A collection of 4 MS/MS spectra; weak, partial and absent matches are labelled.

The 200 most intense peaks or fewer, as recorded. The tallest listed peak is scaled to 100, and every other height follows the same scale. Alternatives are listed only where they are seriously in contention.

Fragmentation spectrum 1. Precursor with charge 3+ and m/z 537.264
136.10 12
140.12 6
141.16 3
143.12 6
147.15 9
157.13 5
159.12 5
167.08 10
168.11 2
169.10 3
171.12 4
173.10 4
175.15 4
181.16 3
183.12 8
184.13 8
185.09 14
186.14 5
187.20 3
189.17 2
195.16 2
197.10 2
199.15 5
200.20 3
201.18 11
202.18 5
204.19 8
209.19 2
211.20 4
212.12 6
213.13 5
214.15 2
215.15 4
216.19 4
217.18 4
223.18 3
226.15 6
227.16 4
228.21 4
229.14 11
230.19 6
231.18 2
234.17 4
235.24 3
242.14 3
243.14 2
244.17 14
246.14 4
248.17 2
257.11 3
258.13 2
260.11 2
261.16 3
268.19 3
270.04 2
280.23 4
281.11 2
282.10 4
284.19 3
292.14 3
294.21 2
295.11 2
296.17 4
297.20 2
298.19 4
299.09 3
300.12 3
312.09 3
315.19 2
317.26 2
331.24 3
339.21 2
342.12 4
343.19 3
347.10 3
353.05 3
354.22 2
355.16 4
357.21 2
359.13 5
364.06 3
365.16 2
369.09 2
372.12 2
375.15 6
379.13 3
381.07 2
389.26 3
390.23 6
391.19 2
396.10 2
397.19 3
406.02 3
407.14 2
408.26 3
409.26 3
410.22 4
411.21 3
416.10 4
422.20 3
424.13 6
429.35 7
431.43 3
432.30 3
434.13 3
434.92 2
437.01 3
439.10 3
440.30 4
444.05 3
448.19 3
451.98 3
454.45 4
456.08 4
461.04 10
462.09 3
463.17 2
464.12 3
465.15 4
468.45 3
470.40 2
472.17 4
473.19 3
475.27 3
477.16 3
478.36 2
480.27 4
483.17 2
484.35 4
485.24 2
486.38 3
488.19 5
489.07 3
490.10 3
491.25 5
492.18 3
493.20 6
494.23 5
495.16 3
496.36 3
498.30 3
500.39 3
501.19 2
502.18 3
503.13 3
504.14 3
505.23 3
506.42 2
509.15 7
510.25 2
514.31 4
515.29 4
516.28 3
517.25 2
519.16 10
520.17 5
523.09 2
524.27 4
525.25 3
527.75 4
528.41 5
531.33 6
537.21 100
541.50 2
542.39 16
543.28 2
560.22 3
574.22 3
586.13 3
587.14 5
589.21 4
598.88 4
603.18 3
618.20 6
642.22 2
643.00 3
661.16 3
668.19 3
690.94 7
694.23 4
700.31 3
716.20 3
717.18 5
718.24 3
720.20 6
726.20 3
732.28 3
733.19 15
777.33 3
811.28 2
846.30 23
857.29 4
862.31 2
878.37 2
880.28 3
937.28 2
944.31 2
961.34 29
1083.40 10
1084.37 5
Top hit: QTPSLPEHC[+57.0215]VAWGK
Conf.: confident
Other possibilities: none found
Molecular formula: C71H108N20O21S
Bonds covered: 7 of 13
Interpreted peaks:
542.39 y9 2+ or y5-H2O
461.04 y12 3+
1083.40 y9
147.15 y1
204.19 y2
690.94 y12 2+
429.35 y7 2+
212.12 b2-H2O
390.23 y3
159.12 W immonium
1084.37 y9 isotope
598.88 y10 2+

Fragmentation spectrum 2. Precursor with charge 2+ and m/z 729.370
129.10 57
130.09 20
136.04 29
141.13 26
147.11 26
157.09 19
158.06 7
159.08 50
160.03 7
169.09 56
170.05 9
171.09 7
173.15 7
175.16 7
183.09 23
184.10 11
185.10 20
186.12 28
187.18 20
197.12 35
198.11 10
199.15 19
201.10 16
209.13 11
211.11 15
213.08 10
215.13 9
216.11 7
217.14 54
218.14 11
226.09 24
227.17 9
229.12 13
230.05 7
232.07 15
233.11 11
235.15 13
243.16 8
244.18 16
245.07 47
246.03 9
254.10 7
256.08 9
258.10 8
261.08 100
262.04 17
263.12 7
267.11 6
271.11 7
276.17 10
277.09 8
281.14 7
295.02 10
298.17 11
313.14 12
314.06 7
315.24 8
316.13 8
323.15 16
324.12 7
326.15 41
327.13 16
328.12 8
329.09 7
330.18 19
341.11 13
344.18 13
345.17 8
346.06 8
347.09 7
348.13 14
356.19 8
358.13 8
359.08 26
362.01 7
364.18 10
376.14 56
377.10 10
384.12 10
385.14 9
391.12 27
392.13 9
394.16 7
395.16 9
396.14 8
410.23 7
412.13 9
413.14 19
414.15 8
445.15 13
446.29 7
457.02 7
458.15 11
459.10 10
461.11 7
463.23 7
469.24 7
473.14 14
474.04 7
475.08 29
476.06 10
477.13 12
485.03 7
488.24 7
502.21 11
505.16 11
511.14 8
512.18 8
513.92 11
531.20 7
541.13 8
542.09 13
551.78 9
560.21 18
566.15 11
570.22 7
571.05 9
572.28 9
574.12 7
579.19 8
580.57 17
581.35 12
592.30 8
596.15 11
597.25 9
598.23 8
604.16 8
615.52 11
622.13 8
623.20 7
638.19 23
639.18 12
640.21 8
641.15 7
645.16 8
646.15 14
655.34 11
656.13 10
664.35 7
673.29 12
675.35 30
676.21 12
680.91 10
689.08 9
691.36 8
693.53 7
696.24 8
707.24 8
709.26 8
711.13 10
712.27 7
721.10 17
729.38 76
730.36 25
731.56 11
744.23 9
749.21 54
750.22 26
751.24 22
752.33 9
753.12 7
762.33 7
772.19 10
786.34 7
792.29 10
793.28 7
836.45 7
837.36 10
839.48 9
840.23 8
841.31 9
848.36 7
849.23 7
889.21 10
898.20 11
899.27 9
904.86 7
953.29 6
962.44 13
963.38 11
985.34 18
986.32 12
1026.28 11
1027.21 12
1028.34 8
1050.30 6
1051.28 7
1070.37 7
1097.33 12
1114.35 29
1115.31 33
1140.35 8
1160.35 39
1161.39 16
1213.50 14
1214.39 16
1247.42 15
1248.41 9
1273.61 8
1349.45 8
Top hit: FPVESFLYVN[+0.9840]NK
Conf.: possible
Other possibilities: FPVESFLYVNN[+0.9840]K [possible]
Interpreted peaks under the best match:
261.08 y2
129.10 y1-H2O
376.14 y3
217.14 a2
245.07 b2
326.15 b3-H2O
136.04 Y immonium
359.08 y3-NH3
147.11 y1
638.19 y5
560.21 b5
473.14 b4
1213.50 y10
445.15 a4
344.18 b3
639.18 y5 isotope
458.15 y4-NH3
377.10 y3 isotope
358.13 y3-H2O
707.24 b6

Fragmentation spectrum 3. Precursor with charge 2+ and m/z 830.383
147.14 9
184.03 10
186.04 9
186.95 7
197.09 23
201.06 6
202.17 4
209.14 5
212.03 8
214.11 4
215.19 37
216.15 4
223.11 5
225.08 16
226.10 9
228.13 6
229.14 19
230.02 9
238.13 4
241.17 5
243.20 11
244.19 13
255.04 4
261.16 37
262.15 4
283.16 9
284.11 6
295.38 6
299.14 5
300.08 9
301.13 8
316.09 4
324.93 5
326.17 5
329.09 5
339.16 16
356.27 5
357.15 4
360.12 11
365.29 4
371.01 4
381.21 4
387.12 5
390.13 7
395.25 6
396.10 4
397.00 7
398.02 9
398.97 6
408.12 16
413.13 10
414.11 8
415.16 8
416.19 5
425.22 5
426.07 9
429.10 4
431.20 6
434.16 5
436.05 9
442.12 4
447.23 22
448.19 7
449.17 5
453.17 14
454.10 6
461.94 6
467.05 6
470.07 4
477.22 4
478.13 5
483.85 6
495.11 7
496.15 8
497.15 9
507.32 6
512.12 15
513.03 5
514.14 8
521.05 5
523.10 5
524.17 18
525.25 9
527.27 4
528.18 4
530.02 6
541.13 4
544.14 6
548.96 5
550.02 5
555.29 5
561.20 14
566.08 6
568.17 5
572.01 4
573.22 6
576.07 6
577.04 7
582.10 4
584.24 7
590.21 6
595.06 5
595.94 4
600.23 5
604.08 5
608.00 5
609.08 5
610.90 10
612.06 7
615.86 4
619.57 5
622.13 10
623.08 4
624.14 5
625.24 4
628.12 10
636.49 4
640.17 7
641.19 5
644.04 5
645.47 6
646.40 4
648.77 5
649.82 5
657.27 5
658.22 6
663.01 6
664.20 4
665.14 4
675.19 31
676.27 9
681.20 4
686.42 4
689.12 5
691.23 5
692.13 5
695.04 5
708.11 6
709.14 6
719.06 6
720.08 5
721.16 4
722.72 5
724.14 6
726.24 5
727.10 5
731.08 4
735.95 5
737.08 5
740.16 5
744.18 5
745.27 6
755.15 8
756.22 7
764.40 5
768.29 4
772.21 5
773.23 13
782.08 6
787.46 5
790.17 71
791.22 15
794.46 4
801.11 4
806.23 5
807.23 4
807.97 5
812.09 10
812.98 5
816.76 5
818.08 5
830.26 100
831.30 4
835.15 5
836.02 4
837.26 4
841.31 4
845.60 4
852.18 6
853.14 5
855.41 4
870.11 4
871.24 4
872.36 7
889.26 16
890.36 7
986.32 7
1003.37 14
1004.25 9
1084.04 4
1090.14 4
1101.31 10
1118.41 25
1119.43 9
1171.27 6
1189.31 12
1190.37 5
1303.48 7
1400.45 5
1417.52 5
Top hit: ELNNADNVN[+0.9840]NNSVNK
Conf.: probable
Other possibilities: ELNNADNVNN[+0.9840]NSVNK [unlikely]
Molecular formula: C65H106N22O29
Bonds covered: 13 of 14
Interpreted peaks under the best match:
790.17 y7
215.19 a2
261.16 y2
675.19 y6
1118.41 y10
447.23 y4
524.17 b5-H2O
889.26 y8
339.16 b3-H2O
225.08 b2-H2O
791.22 y7 isotope
561.20 y5
1003.37 y9
453.17 b4-H2O
773.23 y7-NH3
1189.31 y11
360.12 y3
1004.25 y9 isotope
676.27 y6 isotope
1119.43 y10 isotope
147.14 y1
514.14 a5
872.36 y8-NH3
1303.48 y12
986.32 y9-NH3
890.36 y8 isotope
640.17 b6-NH3
448.19 y4 isotope
658.22 y6-NH3
329.09 a3
1190.37 y11 isotope
1417.52 y13

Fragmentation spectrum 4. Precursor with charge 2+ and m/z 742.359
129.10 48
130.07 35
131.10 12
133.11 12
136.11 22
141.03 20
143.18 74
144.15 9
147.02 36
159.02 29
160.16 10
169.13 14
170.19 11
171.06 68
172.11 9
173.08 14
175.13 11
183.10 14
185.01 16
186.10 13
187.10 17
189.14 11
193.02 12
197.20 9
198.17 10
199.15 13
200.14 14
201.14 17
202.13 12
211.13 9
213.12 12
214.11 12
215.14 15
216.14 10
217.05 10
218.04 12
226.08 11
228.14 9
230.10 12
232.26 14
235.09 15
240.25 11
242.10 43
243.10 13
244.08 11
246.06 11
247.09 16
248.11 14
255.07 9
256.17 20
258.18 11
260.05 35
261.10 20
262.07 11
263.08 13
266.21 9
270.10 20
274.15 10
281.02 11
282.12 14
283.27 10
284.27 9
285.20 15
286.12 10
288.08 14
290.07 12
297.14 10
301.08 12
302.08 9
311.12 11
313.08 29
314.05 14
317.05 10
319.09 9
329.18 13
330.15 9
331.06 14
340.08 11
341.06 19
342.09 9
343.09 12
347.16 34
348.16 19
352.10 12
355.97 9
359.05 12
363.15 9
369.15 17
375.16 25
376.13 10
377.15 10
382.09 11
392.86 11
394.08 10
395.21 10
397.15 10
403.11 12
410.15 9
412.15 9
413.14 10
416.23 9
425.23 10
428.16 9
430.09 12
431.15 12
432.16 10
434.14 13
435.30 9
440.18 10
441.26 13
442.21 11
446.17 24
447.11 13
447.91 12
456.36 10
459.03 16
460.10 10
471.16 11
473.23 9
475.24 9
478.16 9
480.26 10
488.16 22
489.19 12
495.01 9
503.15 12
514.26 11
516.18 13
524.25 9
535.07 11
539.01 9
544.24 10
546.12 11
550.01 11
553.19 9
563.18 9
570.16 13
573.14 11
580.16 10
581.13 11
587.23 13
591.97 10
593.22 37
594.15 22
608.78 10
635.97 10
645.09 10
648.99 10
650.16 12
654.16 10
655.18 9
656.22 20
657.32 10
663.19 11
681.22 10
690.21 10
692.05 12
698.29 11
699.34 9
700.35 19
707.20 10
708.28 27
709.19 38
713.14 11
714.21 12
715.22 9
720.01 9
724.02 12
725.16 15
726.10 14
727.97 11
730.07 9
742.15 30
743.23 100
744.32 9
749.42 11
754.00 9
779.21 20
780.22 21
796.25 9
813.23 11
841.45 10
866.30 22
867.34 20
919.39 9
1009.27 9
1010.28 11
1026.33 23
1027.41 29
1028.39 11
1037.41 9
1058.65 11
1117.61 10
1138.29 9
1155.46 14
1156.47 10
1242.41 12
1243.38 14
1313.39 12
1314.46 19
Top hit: AVASEC[+57.0215]SAN[+0.9840]FVSIK
Conf.: confident
Other possibilities: none found
Molecular formula: C63H102N16O23S
Bonds covered: 11 of 13
Interpreted peaks:
171.06 b2
242.10 b3 or y2-H2O
593.22 y5
147.02 y1
260.05 y2
347.16 y3
708.28 y6
446.17 y4
1026.33 y9
866.30 y8
1155.46 y10
301.08 a4
1242.41 y11
430.09 a5
1156.47 y10 isotope

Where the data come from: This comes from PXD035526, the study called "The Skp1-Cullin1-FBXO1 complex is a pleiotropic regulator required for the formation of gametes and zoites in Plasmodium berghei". Organism of origin: Plasmodium berghei anka. Fragment m/z values are accurate only to about 0.5.